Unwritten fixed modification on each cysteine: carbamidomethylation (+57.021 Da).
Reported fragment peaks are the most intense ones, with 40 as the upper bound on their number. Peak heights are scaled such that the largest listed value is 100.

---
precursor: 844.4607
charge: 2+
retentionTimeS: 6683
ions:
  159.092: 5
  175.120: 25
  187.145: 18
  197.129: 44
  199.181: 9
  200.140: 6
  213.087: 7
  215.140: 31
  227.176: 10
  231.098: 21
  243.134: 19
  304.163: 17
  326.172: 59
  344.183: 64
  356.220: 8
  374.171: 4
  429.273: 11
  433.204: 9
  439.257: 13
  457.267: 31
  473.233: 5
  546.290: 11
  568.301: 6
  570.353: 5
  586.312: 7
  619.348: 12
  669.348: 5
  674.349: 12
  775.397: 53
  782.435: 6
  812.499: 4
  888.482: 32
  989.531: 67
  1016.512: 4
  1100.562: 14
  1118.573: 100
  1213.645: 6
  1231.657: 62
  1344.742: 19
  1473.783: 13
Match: ITELLETITQLEER
Match probability: 99%
PTMs: none | Calculated mass: 1686.9040 Da | Intensity explained: 93% | Backbone bonds with an ion: 12 of 13 | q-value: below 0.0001 | Neutral mass: 1686.907 Da | Order taken from the database: I1-T2
Ion assignments: 175.120 y1+, 304.163 y2+, 433.204 y3+, 546.290 y4+, 674.349 y5+, 775.397 y6+, 888.482 y7+, 989.531 y8+, 1118.573 y9+, 1231.657 y10+, 1344.742 y11+, 1473.783 y12+, 215.140 b2+, 344.183 b3+, 457.267 b4+, 570.353 b5+, 1100.562 y9-H2O+, 1213.645 y10-H2O+, 197.129 b2-H2O+, 326.172 b3-H2O+, 439.257 b4-H2O+, 782.435 b7-H2O+, 187.145 a2+, 429.273 a4+, 199.181 int(LL-CO), 213.087 int(TE-H2O), 227.176 int(LL), 231.098 int(TE), 243.134 int(EL), 356.220 int(ELL)

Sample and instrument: organism=Bombyx mori. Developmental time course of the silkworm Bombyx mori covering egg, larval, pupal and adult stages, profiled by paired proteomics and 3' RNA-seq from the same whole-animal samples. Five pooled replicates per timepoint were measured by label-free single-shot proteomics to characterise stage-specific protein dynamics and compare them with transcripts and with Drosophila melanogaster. The sample: material: whole animal; time: pupa, day 3 post-pupation; stage: pupa. Proteolysis was carried out with trypsin. Fragment spectra were generated by HCD and measured on Orbitrap Exploris 480.